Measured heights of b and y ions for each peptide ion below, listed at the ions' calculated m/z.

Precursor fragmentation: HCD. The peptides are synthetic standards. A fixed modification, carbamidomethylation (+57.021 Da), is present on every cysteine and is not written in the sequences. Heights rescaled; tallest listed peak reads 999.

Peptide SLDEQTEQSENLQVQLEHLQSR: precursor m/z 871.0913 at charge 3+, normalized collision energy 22
175.1190   33 <y1+>
201.1234   190 <b2+>
316.1503   211 <b3+>
445.1929   179 <b4+>
505.7725   69 <y8++>
555.3067   39 <y9++>
573.2515   238 <b5+>
619.3360   34 <y10++>
674.2991   150 <b6+>
675.8781   48 <y11++>
732.8995   158 <y12++>
769.3951   58 <y6+>
797.4208   156 <y13++>
803.3417   111 <b7+>
840.9368   568 <y14++>
904.9661   661 <y15++>
931.4003   91 <b8+>
969.4874   727 <y16++>
1010.5378   47 <y8+>
1018.4324   41 <b9+>
1020.0112   999 <y17++>
1084.0405   388 <y18++>
1148.5619   193 <y19++>
1206.0753   393 <y20++>
1237.6648   37 <y10+>

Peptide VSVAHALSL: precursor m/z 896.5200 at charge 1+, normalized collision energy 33
187.1077   25 <b2+>
219.1339   35 <y2+>
286.1761   57 <b3+>
357.2133   64 <b4+>
494.2722   500 <b5+>
540.3140   269 <y5+>
565.3093   999 <b6+>
611.3511   77 <y6+>
678.3933   384 <b7+>
710.4196   18 <y7+>
765.4254   143 <b8+>
797.4516   21 <y8+>

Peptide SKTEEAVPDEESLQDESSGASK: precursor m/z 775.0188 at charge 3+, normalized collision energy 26
147.1128   27 <y1+>
216.1343   42 <b2+>
225.1214   5 <y5++>
234.1448   104 <y2+>
305.1819   32 <y3+>
317.1819   11 <b3+>
362.2034   76 <y4+>
446.2245   15 <b4+>
449.2354   96 <y5+>
454.7014   83 <y9++>
479.2298   3 <b9++>
511.2435   52 <y10++>
536.2675   165 <y6+>
543.7511   24 <b10++>
554.7595   24 <y11++>
575.2672   47 <b5+>
608.2724   37 <b11++>
619.2808   8 <y12++>
646.3043   136 <b6+>
651.7885   52 <b12++>
665.3101   179 <y7+>
683.8021   8 <y13++>
708.3304   25 <b13++>
745.3727   999 <b7+>
780.3370   620 <y8+>
789.8419   765 <y15++>
829.8732   6 <b15++>
839.3761   46 <y16++>
842.4254   10 <b8+>
894.3945   5 <b16++>
908.3956   563 <y9+>
957.4524   44 <b9+>
1021.4796   156 <y10+>
1045.4558   6 <b20++>
1086.4950   71 <b10+>
1108.5117   188 <y11+>
1118.5085   3 <y21++>
1215.5376   76 <b11+>
1237.5543   52 <y12+>
1302.5696   115 <b12+>
1366.5968   19 <y13+>
1415.6537   41 <b13+>
1481.6238   20 <y14+>
1543.7123   4 <b14+>
1578.6765   20 <y15+>

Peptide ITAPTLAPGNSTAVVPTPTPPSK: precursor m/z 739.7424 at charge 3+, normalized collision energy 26
215.1390   127 <b2+>
286.1761   47 <b3+>
383.2289   208 <b4+>
412.7292   225 <y8++>
428.2504   263 <y4+>
462.2635   68 <y9++>
484.2766   44 <b5+>
597.3607   153 <b6+>
626.3508   118 <y6+>
668.3978   306 <b7+>
775.4147   126 <y16++>
810.9332   92 <y17++>
824.4512   999 <y8+>
923.5197   249 <y9+>
936.5149   28 <b10+>
966.5255   142 <y20++>
1002.0440   37 <y21++>
1022.5881   82 <y10+>
1023.5469   54 <b11+>
1093.6252   56 <y11+>
1195.6317   210 <b13+>
1281.7048   33 <y13+>
1294.7002   100 <b14+>
1549.8220   33 <y16+>

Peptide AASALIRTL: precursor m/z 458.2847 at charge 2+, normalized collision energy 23
132.1019   24 <y1+>
143.0815   422 <b2+>
230.1135   202 <b3+>
233.1496   74 <y2+>
301.1506   140 <b4+>
308.2130   123 <y5++>
342.2136   14 <b7++>
343.7316   21 <y6++>
387.2476   205 <y7++>
389.2507   278 <y3+>
392.7374   15 <b8++>
414.2347   144 <b5+>
422.7662   27 <y8++>
502.3347   905 <y4+>
527.3188   22 <b6+>
615.4188   880 <y5+>
683.4199   83 <b7+>
686.4559   369 <y6+>
773.4880   999 <y7+>
784.4676   42 <b8+>
844.5251   60 <y8+>

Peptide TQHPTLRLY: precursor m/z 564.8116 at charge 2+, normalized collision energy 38
182.0812   72 <y1+>
230.1135   54 <b2+>
295.1652   14 <y2+>
367.1725   162 <b3+>
381.7291   58 <y6++>
450.2585   77 <y7++>
451.2664   70 <y3+>
665.3981   101 <y5+>
762.4509   999 <y6+>
899.5098   203 <y7+>